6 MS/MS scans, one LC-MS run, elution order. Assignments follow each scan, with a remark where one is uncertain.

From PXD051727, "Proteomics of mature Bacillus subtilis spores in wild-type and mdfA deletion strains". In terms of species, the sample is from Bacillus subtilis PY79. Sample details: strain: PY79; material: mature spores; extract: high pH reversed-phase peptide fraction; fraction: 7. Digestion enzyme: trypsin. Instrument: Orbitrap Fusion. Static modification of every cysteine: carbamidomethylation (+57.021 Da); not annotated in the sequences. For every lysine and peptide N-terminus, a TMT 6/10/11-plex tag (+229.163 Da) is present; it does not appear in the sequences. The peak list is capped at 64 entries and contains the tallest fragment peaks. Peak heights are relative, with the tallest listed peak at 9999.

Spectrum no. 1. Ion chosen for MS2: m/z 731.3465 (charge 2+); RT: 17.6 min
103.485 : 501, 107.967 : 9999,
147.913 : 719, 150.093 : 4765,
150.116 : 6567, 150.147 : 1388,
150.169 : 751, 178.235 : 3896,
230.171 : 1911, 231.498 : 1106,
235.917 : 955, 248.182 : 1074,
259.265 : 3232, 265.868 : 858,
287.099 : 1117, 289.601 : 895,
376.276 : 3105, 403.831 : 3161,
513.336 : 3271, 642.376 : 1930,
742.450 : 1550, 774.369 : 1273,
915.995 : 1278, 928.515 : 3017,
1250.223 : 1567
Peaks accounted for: -
Top hit: unknown

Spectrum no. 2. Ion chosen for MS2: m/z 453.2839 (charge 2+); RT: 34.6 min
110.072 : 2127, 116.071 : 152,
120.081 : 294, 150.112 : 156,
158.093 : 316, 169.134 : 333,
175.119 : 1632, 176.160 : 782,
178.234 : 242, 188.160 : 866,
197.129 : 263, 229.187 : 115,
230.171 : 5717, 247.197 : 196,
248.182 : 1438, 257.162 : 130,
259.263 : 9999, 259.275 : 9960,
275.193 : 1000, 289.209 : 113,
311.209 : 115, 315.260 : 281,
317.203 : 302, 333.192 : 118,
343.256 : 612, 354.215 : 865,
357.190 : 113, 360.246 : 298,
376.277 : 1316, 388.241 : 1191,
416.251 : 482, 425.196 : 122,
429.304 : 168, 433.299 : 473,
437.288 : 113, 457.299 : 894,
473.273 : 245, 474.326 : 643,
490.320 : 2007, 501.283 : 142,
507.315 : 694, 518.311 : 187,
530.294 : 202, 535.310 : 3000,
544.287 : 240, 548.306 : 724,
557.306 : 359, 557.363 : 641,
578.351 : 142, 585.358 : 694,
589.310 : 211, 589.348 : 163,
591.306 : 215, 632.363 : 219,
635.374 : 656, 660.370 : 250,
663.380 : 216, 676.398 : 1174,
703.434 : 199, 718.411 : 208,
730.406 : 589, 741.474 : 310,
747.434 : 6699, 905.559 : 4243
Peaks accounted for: -
Top hit: unassigned

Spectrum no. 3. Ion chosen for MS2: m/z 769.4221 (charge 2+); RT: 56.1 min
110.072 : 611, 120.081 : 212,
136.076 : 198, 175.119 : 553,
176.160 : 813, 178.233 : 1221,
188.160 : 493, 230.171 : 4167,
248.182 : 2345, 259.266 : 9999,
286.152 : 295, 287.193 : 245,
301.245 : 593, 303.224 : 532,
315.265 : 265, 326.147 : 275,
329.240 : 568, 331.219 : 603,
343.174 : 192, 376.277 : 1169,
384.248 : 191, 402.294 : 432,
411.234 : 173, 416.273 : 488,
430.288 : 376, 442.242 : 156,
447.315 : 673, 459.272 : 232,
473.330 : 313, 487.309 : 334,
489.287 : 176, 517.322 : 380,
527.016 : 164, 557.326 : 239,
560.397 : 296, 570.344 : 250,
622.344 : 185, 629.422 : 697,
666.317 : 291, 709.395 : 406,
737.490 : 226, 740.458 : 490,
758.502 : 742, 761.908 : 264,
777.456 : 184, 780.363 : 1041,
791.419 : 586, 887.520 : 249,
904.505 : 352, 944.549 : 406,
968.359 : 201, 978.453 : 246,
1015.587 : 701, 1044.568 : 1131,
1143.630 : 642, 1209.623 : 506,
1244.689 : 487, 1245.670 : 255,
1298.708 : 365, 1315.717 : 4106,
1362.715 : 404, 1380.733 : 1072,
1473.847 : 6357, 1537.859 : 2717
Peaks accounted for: imm(F) 120.081, y1 175.119, whole tag 230.171, y2-NH3 286.152, a1 303.224, b1 331.219, y3-NH3 343.174, a2 402.294, b2 430.288, y4-NH3 442.242, y4 459.272, b3 487.309, b4-CH4SO 570.344, b6-CH4SO 740.458, y8 791.419, b7-CH4SO 887.520, y9 904.505, b8-CH4SO 944.549, b9-CH4SO 1015.587, y11-CH4SO 1044.568, y12-CH4SO 1143.630
Top hit: TVGM[Oxidation]IGFGAVGQR - probable, 90%
Elemental formula: C64[13C]4H113N18[15N]O19S
Theoretical neutral mass: 1536.8285 Da
Mass error: +0.7 ppm
Explained intensity: 23%
Source protein: Putative 2-hydroxyacid dehydrogenase YoaD (yoaD, O34815)

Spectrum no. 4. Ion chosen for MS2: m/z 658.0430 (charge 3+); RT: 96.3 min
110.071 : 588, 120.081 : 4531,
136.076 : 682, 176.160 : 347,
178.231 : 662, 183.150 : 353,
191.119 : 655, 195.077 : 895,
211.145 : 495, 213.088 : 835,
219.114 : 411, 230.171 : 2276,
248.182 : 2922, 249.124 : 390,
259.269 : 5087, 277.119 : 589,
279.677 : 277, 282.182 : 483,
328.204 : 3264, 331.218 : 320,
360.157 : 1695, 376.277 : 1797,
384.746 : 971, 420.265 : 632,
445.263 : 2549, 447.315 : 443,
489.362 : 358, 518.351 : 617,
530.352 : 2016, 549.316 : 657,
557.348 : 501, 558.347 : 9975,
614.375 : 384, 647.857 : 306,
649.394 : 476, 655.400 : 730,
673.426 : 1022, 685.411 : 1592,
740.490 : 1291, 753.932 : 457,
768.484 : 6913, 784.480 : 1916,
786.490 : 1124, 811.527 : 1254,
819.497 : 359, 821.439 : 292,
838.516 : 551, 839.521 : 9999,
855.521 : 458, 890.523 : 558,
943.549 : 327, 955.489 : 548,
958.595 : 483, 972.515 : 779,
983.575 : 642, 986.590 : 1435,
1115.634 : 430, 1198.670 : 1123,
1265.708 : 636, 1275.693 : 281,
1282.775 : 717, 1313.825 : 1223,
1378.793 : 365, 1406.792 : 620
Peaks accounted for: -
Top hit: no confident match

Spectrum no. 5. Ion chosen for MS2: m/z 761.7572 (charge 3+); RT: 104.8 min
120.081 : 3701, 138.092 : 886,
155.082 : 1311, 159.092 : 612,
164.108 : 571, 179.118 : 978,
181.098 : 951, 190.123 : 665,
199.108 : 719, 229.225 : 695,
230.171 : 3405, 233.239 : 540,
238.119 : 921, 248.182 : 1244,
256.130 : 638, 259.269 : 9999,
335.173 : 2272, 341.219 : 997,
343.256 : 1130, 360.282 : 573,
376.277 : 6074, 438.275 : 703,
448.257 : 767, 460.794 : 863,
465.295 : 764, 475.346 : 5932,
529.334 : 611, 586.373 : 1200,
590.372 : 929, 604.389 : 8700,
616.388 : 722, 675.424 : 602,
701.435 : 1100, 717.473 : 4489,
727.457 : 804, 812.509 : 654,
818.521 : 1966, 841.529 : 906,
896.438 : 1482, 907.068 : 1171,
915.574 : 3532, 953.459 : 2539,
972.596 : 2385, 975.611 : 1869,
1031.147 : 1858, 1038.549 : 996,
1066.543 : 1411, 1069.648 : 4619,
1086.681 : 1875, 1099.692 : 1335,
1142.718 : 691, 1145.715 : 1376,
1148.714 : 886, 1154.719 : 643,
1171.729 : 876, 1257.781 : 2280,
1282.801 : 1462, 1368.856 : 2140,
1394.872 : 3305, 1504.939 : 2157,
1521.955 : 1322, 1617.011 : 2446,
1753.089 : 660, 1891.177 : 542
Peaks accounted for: -
Top hit: unidentified

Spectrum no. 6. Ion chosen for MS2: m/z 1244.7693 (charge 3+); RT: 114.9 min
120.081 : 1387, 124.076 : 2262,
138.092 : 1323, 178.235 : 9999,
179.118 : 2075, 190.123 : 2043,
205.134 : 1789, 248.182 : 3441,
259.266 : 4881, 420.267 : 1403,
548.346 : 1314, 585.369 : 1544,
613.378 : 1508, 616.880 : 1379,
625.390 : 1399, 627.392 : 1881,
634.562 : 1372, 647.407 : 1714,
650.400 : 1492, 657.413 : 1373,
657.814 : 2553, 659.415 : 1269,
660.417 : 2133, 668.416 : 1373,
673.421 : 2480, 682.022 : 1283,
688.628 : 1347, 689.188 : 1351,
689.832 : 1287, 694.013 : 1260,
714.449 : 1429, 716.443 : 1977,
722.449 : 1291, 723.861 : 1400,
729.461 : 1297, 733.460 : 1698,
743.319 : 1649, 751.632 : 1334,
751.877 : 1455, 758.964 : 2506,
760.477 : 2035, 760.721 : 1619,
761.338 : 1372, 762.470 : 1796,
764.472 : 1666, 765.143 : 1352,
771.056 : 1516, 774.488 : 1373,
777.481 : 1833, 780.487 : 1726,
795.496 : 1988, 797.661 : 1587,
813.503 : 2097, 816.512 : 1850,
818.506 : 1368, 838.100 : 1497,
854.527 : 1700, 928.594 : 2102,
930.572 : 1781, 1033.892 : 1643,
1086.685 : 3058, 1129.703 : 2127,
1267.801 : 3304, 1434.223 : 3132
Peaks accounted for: -
Top hit: no reliable match